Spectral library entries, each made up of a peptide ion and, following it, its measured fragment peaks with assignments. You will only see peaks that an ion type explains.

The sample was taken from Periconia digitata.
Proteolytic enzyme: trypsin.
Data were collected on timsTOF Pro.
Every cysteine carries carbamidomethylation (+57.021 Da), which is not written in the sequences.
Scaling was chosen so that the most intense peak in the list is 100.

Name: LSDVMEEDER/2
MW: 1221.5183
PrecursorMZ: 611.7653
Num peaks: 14
302.13 1 int SDV
316.15 15 b3
387.22 7 a4
415.21 10 b4
419.19 1 y3
445.18 2 y7-H2O^2+
548.23 10 y4
677.27 36 y5
790.29 3 y6-H2O
808.31 100 y6
907.38 29 y7
1022.40 39 y8
1109.43 34 y9
1222.51 31 p
Conf.: very strong